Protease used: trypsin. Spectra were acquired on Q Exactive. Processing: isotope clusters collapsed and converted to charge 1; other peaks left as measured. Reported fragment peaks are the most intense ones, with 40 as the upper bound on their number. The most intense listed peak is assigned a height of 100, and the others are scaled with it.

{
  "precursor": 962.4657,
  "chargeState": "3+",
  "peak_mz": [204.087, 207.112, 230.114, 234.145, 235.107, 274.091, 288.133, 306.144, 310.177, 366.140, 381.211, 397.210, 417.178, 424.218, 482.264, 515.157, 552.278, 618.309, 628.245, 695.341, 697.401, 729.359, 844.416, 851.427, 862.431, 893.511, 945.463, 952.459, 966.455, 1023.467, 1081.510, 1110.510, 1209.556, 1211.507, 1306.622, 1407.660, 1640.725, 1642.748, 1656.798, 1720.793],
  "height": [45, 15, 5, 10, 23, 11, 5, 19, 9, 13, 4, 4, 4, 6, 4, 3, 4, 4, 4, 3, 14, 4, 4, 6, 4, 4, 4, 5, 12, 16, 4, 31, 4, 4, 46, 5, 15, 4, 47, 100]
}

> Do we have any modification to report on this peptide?
Yes, list deamidation on N20.

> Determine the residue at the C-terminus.
Lysine, written K.

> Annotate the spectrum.
310.18	y2 +YK
424.22	y3 +N
552.28	y4 +Q
851.43	y7 +GEI
966.46	y8 +N[Deamidated]
1023.47	y9 +G
1110.51	y10 +S
1209.56	y11 +V
1306.62	y12 +P
1407.66	y13 +T
235.11	b2 +AY
306.14	b3 +A
862.43	b9
695.34	y13-H2O++
288.13	b3-H2O
844.42	b9-H2O
945.46	b10-H2O
207.11	a2
230.11	internal AAS
417.18	internal TWE

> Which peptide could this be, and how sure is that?
AYAASPTSITVTWETPVSGN[Deamidated]GEIQNYK (prob. 0.98)

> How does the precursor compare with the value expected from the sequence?
That is an error of -0.5 ppm, since the calculated m/z is 962.4662.

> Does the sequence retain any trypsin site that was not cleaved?
The peptide contains none.

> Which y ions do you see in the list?
y2, y3, y4, y7, y8, y9, y10, y11, y12 and y13.

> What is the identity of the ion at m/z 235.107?
m/z 235.107: b2, the first 2 residues (AY), charge 1+.